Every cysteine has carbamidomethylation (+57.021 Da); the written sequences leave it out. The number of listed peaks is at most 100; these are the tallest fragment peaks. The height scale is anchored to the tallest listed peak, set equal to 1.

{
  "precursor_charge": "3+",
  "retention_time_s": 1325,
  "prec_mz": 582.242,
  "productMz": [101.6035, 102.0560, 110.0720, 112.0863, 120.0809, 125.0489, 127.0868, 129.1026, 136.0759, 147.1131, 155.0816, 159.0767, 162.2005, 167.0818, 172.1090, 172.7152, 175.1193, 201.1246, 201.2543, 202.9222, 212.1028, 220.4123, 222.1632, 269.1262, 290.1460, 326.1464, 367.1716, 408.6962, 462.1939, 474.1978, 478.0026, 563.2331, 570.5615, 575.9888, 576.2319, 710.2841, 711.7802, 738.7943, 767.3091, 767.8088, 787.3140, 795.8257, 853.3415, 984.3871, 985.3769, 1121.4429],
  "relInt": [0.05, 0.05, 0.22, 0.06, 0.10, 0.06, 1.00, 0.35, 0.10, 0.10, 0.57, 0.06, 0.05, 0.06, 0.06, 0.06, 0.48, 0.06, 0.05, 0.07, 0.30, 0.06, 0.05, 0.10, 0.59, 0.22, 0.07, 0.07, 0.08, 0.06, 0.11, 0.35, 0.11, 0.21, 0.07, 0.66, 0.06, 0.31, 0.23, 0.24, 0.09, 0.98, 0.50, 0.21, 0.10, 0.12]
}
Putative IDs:
1. GPGGGPGGSHMGGNYGDDR [very strong, 99%]
Modified residues: none
Chemical formula: C69H101N25O27S
Calculated mass: 1743.7019 Da
Intensity explained: 78%
Protein: RNA-binding protein FUS (FUS, P35637)
Taxon: Homo sapiens
Observed mass: 1743.704 Da
Residues whose order the peaks leave open: P6-S9, G12-Y15, G16-D17
Ion assignments:
- imm(H), 110.0720
- imm(R-NH3), 112.0863
- a2, 127.0868
- imm(Y), 136.0759
- b2, 155.0816
- y1, 175.1193
- b3, 212.1028
- b4, 269.1262
- y2, 290.1460
- b5, 326.1464
- y4, 462.1939
- y18 3+, 563.2331
- prec-H2O 3+, 576.2319
- y14 2+, 710.2841
- y15 2+, 738.7943
- y16 2+, 767.3091
- y16 2+ M+1, 767.8088
- y17-NH3 2+, 787.3140
- y17 2+, 795.8257
- y8, 853.3415
- y9, 984.3871
- y10, 1121.4429

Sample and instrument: The sample was prepared from Homo sapiens. The sample: strain: HEK293T; medium: DMEM with 10% fetal calf serum and 2 mM glutamine; method: Q Exactive, HCD, label-free. Precursor fragmentation: HCD.